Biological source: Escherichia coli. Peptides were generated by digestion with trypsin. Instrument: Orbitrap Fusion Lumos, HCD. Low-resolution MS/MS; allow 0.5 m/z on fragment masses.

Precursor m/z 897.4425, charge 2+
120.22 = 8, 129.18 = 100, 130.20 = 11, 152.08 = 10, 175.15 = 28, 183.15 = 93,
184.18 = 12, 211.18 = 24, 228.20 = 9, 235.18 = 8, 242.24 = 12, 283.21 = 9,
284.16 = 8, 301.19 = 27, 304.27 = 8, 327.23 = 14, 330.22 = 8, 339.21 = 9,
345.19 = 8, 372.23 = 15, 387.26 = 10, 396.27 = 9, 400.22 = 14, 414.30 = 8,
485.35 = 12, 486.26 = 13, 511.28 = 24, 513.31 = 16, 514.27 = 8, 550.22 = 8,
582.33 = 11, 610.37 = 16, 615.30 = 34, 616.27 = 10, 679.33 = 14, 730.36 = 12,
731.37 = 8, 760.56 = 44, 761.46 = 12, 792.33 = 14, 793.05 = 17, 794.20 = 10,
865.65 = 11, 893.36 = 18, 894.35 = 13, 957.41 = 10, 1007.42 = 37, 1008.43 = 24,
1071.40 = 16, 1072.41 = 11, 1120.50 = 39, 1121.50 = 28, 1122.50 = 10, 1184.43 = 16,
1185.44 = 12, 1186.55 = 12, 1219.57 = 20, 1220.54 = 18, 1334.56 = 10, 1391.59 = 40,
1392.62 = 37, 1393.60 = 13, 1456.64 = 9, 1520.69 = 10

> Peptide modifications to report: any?
Yes, it is modified: oxidation on M13.

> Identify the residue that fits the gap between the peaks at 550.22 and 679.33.
Observed 129.11, residue mass 129.04, matched to glutamate (E).

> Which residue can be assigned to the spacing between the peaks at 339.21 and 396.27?
Gap 57.06: glycine (G), residue mass 57.02.

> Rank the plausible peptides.
PIKGDVLNYDEVM(+15.99)ER (confidence 99%)

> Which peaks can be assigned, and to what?
* 175.15 = y1
* 183.15 = a2
* 211.18 = b2
* 304.27 = y2
* 339.21 = b3
* 396.27 = b4
* 511.28 = b5
* 550.22 = y4
* 582.33 = a6
* 610.37 = b6
* 679.33 = y5
* 792.33 = y13^2
* 957.41 = y7
* 1071.40 = y8
* 1072.41 = y8 isotope
* 1184.43 = y9
* 1185.44 = y9 isotope

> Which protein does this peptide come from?
Formate acetyltransferase 1 (pflB, P09373), residues 465 to 479.